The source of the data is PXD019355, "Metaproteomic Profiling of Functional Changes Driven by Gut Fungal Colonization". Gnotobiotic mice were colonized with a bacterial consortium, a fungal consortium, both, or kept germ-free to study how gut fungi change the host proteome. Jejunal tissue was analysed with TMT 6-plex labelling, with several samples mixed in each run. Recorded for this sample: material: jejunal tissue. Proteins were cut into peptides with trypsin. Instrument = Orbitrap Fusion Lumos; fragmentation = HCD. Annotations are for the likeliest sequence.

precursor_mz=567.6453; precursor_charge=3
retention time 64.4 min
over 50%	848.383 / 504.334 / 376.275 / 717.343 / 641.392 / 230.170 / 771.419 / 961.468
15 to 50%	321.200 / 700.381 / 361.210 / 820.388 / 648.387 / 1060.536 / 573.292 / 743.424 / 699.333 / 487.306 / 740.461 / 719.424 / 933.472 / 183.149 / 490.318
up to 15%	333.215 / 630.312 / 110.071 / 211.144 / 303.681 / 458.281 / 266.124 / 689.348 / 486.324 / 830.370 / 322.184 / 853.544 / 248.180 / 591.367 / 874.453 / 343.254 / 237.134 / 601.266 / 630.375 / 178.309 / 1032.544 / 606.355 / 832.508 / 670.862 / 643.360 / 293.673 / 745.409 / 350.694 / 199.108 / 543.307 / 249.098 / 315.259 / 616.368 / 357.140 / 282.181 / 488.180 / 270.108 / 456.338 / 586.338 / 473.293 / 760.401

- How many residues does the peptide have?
  11 residues.

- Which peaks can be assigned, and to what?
  376.275 -> y(1) +K(tmt), 504.334 -> y(2) +Q, 641.392 -> y(3) +H, 321.200 -> y(3)++, 740.461 -> y(4) +V, 853.544 -> y(5) +L, 670.862 -> y(10)++, 361.210 -> b(1) +(tmt)-M, 573.292 -> b(3) +PD, 630.312 -> b(4) +G, 717.343 -> b(5) +S, 848.383 -> b(6) +M, 961.468 -> b(7) +L, 1060.536 -> b(8) +V, 486.324 -> y(2)-H2O, 487.306 -> y(2)-NH3, 699.333 -> b(5)-H2O, 830.370 -> b(6)-H2O, 333.215 -> a(1), 689.348 -> a(5), 820.388 -> a(6), 933.472 -> a(7), 1032.544 -> a(8), 237.134 -> VH internal, 266.124 -> HQ internal, 270.108 -> PDG internal, 357.140 -> PDGS internal, 488.180 -> PDGSM internal, 601.266 -> PDGSML internal, 110.071 -> H immonium, 230.170 -> tag ion

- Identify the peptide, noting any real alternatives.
  (tmt)-MPDGSMLVHQK(tmt) (99%)
Another precursor seems to contribute: (tmt)-LDQGGAPLAGTNK(tmt) [z=3] - 458.281 -> b(2), 490.318 -> y(2), 586.338 -> b(3), 591.367 -> y(3), 643.360 -> b(4), 648.387 -> y(4), 700.381 -> b(5), 719.424 -> y(5), 771.419 -> b(6), 832.508 -> y(6)